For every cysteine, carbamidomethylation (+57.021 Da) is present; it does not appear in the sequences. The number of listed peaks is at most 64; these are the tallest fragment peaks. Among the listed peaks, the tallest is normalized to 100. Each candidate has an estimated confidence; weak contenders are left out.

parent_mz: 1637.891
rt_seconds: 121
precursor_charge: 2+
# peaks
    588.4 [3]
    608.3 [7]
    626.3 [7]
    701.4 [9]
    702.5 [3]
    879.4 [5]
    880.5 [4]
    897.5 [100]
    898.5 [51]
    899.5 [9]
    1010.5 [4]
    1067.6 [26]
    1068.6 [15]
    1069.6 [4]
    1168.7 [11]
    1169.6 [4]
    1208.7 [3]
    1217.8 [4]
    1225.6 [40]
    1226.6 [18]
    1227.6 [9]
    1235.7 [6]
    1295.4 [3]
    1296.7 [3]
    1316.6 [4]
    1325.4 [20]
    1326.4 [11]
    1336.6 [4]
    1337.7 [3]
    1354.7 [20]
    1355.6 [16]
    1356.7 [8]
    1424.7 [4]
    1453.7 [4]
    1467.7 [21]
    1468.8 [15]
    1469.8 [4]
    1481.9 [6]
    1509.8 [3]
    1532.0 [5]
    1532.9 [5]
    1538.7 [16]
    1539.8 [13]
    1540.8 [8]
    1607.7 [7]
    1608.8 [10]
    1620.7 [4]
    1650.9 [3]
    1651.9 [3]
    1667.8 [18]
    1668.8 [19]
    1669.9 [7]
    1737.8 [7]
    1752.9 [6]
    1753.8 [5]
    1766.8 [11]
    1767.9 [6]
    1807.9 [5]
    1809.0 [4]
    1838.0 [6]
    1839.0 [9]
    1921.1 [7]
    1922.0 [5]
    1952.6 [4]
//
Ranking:
  IVTGVGVPQITAVSDAVEALEGTGIPVIADGGIR	99%
PTMs: none | Molecular formula: C144H244N38O48 | Monoisotopic mass: 3273.7820 Da | Bond coverage: 16 of 33 | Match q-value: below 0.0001 | Precursor neutral mass: 3273.767 Da | Order not fixed by the main ion series: I1-V2, T3-V7, P8-V13, S14-D15, P26-V27, A29-R34
Interpreted peaks: 588.4 -> y6; 701.4 -> y7; 897.5 -> y9; 1010.5 -> y10; 1067.6 -> y11; 1168.7 -> y12; 1225.6 -> y13; 1354.7 -> y14; 1467.7 -> y15; 1538.7 -> y16; 1667.8 -> y17; 1766.8 -> y18; 1838.0 -> y19; 1325.4 -> y27(2+); 1532.0 -> y32(2+); 626.3 -> b7; 1235.7 -> b13; 1607.7 -> b17; 1807.9 -> b19; 1921.1 -> b20; 879.4 -> y9-H2O; 1208.7 -> y13-NH3; 1336.6 -> y14-H2O; 1650.9 -> y17-NH3; 608.3 -> b7-H2O; 702.5 -> y7+i; 898.5 -> y9+i; 1068.6 -> y11+i; 1169.6 -> y12+i; 1226.6 -> y13+i; 1355.6 -> y14+i; 1468.8 -> y15+i; 1539.8 -> y16+i; 1651.9 -> y17-NH3+i; 1668.8 -> y17+i; 1767.9 -> y18+i; 1809.0 -> b19+i; 1922.0 -> b20+i

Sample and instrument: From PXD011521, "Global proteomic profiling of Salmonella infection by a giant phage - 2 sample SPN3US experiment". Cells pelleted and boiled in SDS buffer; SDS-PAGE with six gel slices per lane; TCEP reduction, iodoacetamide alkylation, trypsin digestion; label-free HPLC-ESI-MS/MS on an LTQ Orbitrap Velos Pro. Protein digestion was performed with trypsin. Spectrometer: LTQ Orbitrap Velos. The fragment scans are low resolution (about ±0.5 m/z).